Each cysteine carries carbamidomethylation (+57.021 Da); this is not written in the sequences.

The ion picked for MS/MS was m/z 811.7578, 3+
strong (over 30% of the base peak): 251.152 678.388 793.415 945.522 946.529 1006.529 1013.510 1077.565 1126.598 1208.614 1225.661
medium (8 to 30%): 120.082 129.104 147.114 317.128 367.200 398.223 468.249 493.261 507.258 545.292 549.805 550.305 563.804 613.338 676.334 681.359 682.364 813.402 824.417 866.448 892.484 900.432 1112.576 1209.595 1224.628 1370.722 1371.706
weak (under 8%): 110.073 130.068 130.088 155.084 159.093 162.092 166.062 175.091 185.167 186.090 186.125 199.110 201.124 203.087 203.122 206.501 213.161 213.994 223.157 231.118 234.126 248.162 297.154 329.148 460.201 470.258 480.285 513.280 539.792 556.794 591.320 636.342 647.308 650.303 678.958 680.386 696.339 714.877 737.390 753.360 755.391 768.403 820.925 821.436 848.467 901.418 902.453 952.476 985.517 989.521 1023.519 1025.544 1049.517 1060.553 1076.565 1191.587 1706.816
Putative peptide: ISSAEHAGLFLVMANVDPTIGYK
Assignment confidence: firm, 99%
Next best: none close
Elemental formula: C110H173N27O33S | Error: +4.3 ppm | Explained intensity: 58% | From protein: Short/branched chain specific acyl-CoA dehydrogenase, mitochondrial (ACADSB, P45954) | Organism: Homo sapiens | Order not fixed by the main ion series: I1-S2, S3-A7, P18-T19, G21-Y22
Fragment ions: y6 at 678.39, b11 at 1126.60, b10 at 1013.51, y7 at 793.42, b12 at 1225.66, y10 at 1077.57, y9 at 1006.53, y11 at 1208.61, b9 at 866.45, b11++ at 563.80, b10++ at 507.26, y3 at 367.20, y8 at 892.48, F immonium at 120.08, y1 at 147.11, b12++ at 613.34, int MAN at 317.13, y1-H2O at 129.10, y11-NH3 at 1191.59, b7 at 696.34, b8 at 753.36, y4 at 480.29, int LV at 213.16, b16++ at 820.93, a10 at 985.52, int LV-CO at 185.17, int NVD at 329.15, b2 at 201.12, H immonium at 110.07, int MA at 203.09, int MA-CO at 175.09, int VM-CO at 203.12, y1-NH3 at 130.09, int VM at 231.12, int AN at 186.09, int PT at 199.11

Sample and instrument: The biological source of the sample is Homo sapiens. Precursors were fragmented using HCD.